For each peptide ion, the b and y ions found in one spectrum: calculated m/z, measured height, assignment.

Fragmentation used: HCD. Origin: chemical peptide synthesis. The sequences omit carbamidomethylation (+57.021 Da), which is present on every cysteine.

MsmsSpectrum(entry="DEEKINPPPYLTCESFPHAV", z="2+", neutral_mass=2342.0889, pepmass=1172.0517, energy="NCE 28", ms2={729.341: (999, "b(6)+"), 615.298: (539, "b(5)+"), 423.235: (390, "y(4)+"), 807.885: (250, "y(14)++"), 826.394: (190, "b(7)+"), 374.119: (180, "b(3)+"), 502.214: (170, "b(4)+"), 1614.762: (140, "y(14)+"), 1113.512: (130, "b(19)++"), 1077.994: (120, "b(18)++"), 1047.456: (100, "y(9)+"), 245.077: (90, "b(2)+"), 1517.709: (80, "y(13)+"), 326.182: (60, "y(3)+"), 657.336: (60, "y(6)+"), 759.358: (60, "y(13)++"), 985.496: (60, "y(17)++"), 1050.017: (60, "y(18)++"), 1420.657: (60, "y(12)+"), 570.303: (40, "y(5)+"), 946.409: (40, "y(8)+"), 1114.538: (40, "y(19)++"), 786.378: (30, "y(7)+"), 923.447: (30, "b(8)+"), 1160.541: (30, "y(10)+"), 1296.647: (30, "b(11)+"), 1183.563: (20, "b(10)+")})

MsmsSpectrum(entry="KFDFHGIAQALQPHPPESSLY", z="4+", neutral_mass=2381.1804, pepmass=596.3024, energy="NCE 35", ms2={182.081: (999, "y(1)+"), 558.285: (330, "b(10)++"), 522.767: (160, "b(9)++"), 1044.526: (150, "b(9)+"), 295.165: (110, "y(2)+"), 458.737: (100, "b(8)++"), 614.827: (100, "b(11)++"), 678.857: (100, "b(12)++"), 1026.489: (100, "y(9)+"), 675.325: (90, "b(5)+"), 916.468: (90, "b(8)+"), 366.677: (80, "b(6)++"), 732.346: (80, "b(6)+"), 845.430: (80, "b(7)+"), 423.219: (70, "b(7)++"), 795.912: (70, "b(14)++"), 957.487: (60, "b(17)++"), 391.198: (40, "b(3)+"), 1001.003: (40, "b(18)++"), 1115.563: (40, "b(10)+"), 1228.647: (40, "b(11)+"), 1356.706: (30, "b(12)+"), 338.166: (20, "b(5)++"), 530.944: (20, "b(14)+++"), 538.266: (20, "b(4)+"), 638.660: (20, "b(17)+++"), 667.671: (20, "b(18)+++"), 844.439: (20, "b(15)++")})

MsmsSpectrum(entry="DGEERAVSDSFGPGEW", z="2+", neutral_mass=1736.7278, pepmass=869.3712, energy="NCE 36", ms2={959.406: (999, "b(9)+"), 488.214: (789, "y(4)+"), 1250.528: (559, "b(12)+"), 205.097: (480, "y(1)+"), 1046.438: (370, "b(10)+"), 757.348: (350, "b(7)+"), 545.235: (320, "y(5)+"), 844.380: (320, "b(8)+"), 587.242: (270, "b(5)+"), 1193.507: (240, "b(11)+"), 658.279: (230, "b(6)+"), 391.161: (120, "y(3)+"), 334.140: (90, "y(2)+"), 302.098: (60, "b(3)+"), 431.141: (50, "b(4)+"), 173.056: (40, "b(2)+"), 692.304: (40, "y(6)+"), 1404.603: (30, "b(14)+"), 480.207: (20, "b(9)++"), 523.723: (20, "b(10)++"), 625.768: (20, "b(12)++"), 767.326: (20, "b(15)++")})

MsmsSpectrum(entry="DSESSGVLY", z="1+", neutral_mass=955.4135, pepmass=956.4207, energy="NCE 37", ms2={203.066: (999, "b(2)+"), 332.109: (782, "b(3)+"), 295.165: (543, "y(2)+"), 563.194: (521, "b(6)+"), 419.141: (478, "b(4)+"), 182.081: (282, "y(1)+"), 662.263: (109, "b(7)+"), 506.173: (87, "b(5)+")})

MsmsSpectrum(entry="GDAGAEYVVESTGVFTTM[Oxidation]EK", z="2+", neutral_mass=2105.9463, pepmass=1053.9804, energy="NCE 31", ms2={1344.635: (999, "y(12)+"), 1245.567: (729, "y(11)+"), 772.355: (649, "y(6)+"), 1116.524: (639, "y(10)+"), 928.444: (509, "y(8)+"), 625.286: (490, "y(5)+"), 664.257: (450, "b(7)+"), 763.326: (450, "b(8)+"), 1443.704: (420, "y(13)+"), 524.238: (390, "y(4)+"), 501.194: (320, "b(6)+"), 372.151: (260, "b(5)+"), 301.114: (220, "b(4)+"), 1029.492: (220, "y(9)+"), 423.191: (180, "y(3)+"), 244.093: (150, "b(3)+"), 1606.767: (150, "y(14)+"), 147.113: (110, "y(1)+"), 1735.809: (110, "y(15)+"), 276.155: (100, "y(2)+"), 871.423: (90, "y(7)+")})

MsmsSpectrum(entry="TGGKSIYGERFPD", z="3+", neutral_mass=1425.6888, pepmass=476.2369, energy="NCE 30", ms2={720.331: (999, "y(6)+"), 663.310: (330, "y(5)+"), 883.394: (280, "y(7)+"), 544.309: (270, "b(6)+"), 231.098: (230, "y(2)+"), 525.272: (160, "b(10)++"), 534.267: (130, "y(4)+"), 1083.510: (120, "y(9)+"), 159.076: (110, "b(2)+"), 598.807: (90, "b(11)++"), 634.817: (90, "y(11)++"), 134.045: (70, "y(1)+"), 431.225: (60, "b(5)+"), 606.306: (60, "y(10)++"), 344.193: (50, "b(4)+"), 442.201: (50, "y(7)++"), 996.479: (50, "y(8)+"), 360.669: (30, "y(6)++"), 378.166: (30, "y(3)+"), 707.372: (10, "b(7)+")})

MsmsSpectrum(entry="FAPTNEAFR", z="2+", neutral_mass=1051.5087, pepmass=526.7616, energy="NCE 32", ms2={417.709: (999, "y(7)++"), 834.410: (999, "y(7)+"), 737.358: (799, "y(6)+"), 636.310: (599, "y(5)+"), 219.113: (140, "b(2)+"), 393.224: (130, "y(3)+"), 175.119: (90, "y(1)+"), 522.267: (90, "y(4)+"), 905.448: (60, "y(8)+"), 322.187: (40, "y(2)+"), 453.227: (30, "y(8)++")})

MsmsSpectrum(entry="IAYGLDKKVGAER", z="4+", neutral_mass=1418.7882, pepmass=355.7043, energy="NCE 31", ms2={536.809: (999, "y(10)++"), 531.289: (529, "y(5)+"), 432.220: (490, "y(4)+"), 659.383: (380, "y(6)+"), 618.341: (270, "y(11)++"), 394.243: (250, "y(7)++"), 175.119: (190, "y(1)+"), 451.756: (180, "y(8)++"), 412.563: (110, "y(11)+++"), 508.298: (100, "y(9)++"), 787.478: (80, "y(7)+"), 358.208: (70, "y(10)+++"), 902.505: (70, "y(8)+"), 330.195: (50, "y(6)++"), 185.128: (40, "b(2)+"), 375.199: (40, "y(3)+"), 304.162: (30, "y(2)+"), 339.201: (30, "y(9)+++"), 436.242: (30, "y(12)+++"), 405.213: (10, "b(4)+")})

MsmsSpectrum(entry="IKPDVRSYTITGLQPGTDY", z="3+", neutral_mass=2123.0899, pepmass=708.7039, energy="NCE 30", ms2={552.230: (999, "y(5)+"), 242.186: (220, "b(2)+"), 297.108: (220, "y(2)+"), 666.370: (200, "b(12)++"), 182.081: (190, "y(1)+"), 786.941: (190, "b(14)++"), 722.912: (130, "b(13)++"), 709.436: (60, "b(6)+"), 398.156: (50, "y(3)+"), 1444.816: (40, "b(13)+"), 587.335: (30, "b(10)++"), 637.859: (30, "b(11)++"), 1173.663: (30, "b(10)+"), 454.266: (20, "b(4)+"), 455.177: (20, "y(4)+"), 530.793: (20, "b(9)++"), 972.015: (20, "b(18)++"), 1572.874: (20, "b(14)+"), 914.502: (10, "b(17)++"), 1060.579: (10, "b(9)+")})

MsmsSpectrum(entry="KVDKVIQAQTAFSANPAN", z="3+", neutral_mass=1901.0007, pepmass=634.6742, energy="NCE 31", ms2={301.151: (999, "y(3)+"), 801.436: (789, "b(15)++"), 133.061: (490, "y(1)+"), 744.414: (260, "b(14)++"), 591.846: (250, "b(11)++"), 665.380: (210, "b(12)++"), 708.896: (200, "b(13)++"), 204.098: (130, "y(2)+"), 683.445: (80, "b(6)+"), 811.504: (80, "b(7)+"), 556.327: (70, "b(10)++"), 570.361: (70, "b(5)+"), 343.198: (60, "b(3)+"), 882.541: (60, "b(8)+"), 1010.599: (60, "b(9)+"), 415.194: (50, "y(4)+"), 1182.684: (50, "b(11)+"), 471.293: (40, "b(4)+"), 505.803: (40, "b(9)++"), 1111.647: (30, "b(10)+"), 1329.753: (30, "b(12)+"), 228.171: (20, "b(2)+"), 791.368: (20, "y(8)+"), 885.481: (20, "b(17)++")})

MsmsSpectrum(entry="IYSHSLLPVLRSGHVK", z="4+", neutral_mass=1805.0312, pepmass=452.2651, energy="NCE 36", ms2={496.804: (999, "y(9)++"), 992.600: (869, "y(9)+"), 147.113: (599, "y(1)+"), 246.181: (330, "y(2)+"), 653.404: (310, "y(12)++"), 481.625: (240, "y(13)+++"), 553.346: (230, "y(10)++"), 588.278: (210, "b(5)+"), 796.479: (190, "y(7)+"), 701.362: (170, "b(6)+"), 895.547: (130, "y(8)+"), 527.294: (80, "y(5)+"), 609.888: (50, "y(11)++"), 448.277: (40, "y(8)++"), 510.635: (40, "y(14)+++"), 277.155: (30, "b(2)+"), 564.990: (30, "y(15)+++")})

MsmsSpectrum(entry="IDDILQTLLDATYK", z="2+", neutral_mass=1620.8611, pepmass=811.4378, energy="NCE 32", ms2={344.145: (999, "b(3)+"), 924.504: (579, "y(8)+"), 1052.562: (480, "y(9)+"), 457.229: (330, "b(4)+"), 1165.646: (320, "y(10)+"), 411.224: (170, "y(3)+"), 229.118: (160, "b(2)+"), 482.261: (150, "y(4)+"), 597.288: (140, "y(5)+"), 710.372: (140, "y(6)+"), 147.113: (120, "y(1)+"), 823.456: (120, "y(7)+"), 310.176: (110, "y(2)+"), 570.313: (110, "b(5)+"), 1278.730: (70, "y(11)+")})